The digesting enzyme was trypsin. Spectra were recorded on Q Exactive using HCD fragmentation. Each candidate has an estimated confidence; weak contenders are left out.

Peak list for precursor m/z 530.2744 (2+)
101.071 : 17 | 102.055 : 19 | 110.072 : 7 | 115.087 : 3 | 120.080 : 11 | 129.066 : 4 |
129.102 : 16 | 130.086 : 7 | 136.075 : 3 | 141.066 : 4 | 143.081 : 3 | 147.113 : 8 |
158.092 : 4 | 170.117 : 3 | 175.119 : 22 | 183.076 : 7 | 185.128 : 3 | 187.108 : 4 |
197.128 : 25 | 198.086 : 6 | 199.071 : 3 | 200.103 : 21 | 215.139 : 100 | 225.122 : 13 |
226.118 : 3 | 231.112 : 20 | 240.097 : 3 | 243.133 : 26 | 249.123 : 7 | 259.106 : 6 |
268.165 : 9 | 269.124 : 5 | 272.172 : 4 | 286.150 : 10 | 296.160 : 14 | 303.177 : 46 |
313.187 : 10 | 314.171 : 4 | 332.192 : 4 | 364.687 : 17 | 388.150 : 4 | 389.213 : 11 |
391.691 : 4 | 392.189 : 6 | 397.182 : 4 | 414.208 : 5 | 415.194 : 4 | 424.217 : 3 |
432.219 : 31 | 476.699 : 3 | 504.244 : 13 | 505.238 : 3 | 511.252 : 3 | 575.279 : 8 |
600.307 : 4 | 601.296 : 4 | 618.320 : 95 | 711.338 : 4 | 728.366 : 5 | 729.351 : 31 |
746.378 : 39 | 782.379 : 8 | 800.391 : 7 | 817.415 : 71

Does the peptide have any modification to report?
Negative.

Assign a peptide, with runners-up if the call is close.
ELAQSVEQR, secure, 99%

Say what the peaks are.
215.139 → a2
618.320 → y5
817.415 → y7
303.177 → y2
746.378 → y6
729.351 → y6-NH3
432.219 → y3
243.133 → b2
175.119 → y1
200.103 → internal-AQ
102.055 → a1
101.071 → imm. Q
364.687 → y6-H2O 2+
296.160 → b3-H2O
225.122 → b2-H2O
313.187 → internal-LAQ
286.150 → y2-NH3
800.391 → y7-NH3
728.366 → y6-H2O
414.208 → y3-H2O
415.194 → y3-NH3
158.092 → y1-NH3
314.171 → b3
187.108 → internal-SV
601.296 → y5-NH3
600.307 → y5-H2O
424.217 → b4-H2O
185.128 → internal-LA
511.252 → b5-H2O

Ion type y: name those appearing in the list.
y1, y2, y3, y5, y6 and y7.